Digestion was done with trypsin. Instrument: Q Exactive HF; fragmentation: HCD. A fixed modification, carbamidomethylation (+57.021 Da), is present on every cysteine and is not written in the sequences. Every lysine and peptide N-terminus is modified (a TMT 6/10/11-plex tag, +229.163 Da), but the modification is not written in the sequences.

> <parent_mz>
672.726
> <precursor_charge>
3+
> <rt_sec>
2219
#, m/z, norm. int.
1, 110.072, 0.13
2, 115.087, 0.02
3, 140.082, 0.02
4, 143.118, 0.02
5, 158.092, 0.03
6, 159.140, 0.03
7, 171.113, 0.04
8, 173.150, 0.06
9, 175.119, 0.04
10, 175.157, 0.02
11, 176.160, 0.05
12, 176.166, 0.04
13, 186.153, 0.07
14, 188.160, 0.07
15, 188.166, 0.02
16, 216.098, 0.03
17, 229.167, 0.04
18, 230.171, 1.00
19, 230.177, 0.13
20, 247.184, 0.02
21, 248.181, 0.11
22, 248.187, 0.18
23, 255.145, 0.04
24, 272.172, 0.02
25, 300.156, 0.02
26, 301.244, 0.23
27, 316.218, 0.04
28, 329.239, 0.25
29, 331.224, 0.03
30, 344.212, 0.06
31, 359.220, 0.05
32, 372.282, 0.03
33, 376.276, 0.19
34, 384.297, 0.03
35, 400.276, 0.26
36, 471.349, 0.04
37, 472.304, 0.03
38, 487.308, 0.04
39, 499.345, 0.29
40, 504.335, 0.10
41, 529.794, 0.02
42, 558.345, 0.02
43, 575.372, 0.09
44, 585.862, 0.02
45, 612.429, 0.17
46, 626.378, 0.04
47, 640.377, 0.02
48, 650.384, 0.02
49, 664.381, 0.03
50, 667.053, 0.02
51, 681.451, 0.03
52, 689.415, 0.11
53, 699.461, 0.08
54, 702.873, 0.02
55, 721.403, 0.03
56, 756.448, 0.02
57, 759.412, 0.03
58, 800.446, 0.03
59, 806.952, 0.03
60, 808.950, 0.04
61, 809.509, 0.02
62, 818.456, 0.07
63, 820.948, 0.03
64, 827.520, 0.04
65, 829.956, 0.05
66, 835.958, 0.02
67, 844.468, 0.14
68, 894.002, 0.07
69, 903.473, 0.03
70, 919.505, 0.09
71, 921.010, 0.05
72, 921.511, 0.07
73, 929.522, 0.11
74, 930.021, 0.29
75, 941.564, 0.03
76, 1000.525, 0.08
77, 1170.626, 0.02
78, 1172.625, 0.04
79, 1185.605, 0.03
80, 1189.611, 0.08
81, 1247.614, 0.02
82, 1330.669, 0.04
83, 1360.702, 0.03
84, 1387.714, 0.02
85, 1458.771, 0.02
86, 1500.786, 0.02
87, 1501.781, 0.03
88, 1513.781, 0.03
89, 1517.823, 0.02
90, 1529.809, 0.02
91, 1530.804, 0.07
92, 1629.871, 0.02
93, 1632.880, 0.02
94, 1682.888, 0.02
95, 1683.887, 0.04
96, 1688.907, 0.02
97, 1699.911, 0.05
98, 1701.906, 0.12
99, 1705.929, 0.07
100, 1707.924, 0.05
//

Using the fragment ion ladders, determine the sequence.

Precursor record: m/z 672.726 | charge 3+ | neutral mass 2015.156 Da.

y series | from C-terminus | start H2O + H+ (19.018):
y1 376.276: +357.258 = K(+229.16)
y2 504.335: +128.059 = Q
y3 575.372: +71.037 = A
y4 689.415: +114.043 = N
y5 818.456: +129.041 = E
y6 919.505: +101.049 = T
y? 1517.823: +598.318 = a stretch of undetermined residues
What remains between the final y ion and the whole peptide (MH+)? 498.34 = a gap consistent with L/I + R, after taking off the terminal +229.16

b series, N-terminal end first, starting from the mass of a proton (1.007):
b1 329.239: +328.232 = V with the terminal +229.16
b2 400.276: +71.037 = A
b3 499.345: +99.069 = V
b4 612.429: +113.084 = L/I
b5 699.461: +87.032 = S
b6 827.520: +128.059 = Q
b7 941.564: +114.044 = N

Joining the ladders at b 941.564 and y 919.505: 156.10 = R

The matched peptide is VAVLSQNRTENAQK, calculated mass 2015.153 Da. The ladders do not distinguish L from I.

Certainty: 99%
Annotation:
230.17  intact tag
301.24  a1
329.24  b1
372.28  a2
376.28  y1
400.28  b2
471.35  a3
487.31  y2-NH3
499.35  b3
504.34  y2
529.79  y7-NH3^2
558.35  y3-NH3
575.37  y3
612.43  b4
664.38  b10^2
667.05  precursor-NH3^3
681.45  b5-H2O
689.42  y4
699.46  b5
702.87  y10^2
721.40  b11^2
759.41  y11^2
800.45  y5-H2O
808.95  y12^2
809.51  b6-H2O
818.46  y5
820.95  b13^2
827.52  b6
835.96  y13-NH3^2
844.47  y13^2
919.51  y6
941.56  b7
1172.63  y8-NH3
1387.71  y10-NH3
1500.79  y11-NH3
1501.78  y11-NH3+i
1517.82  y11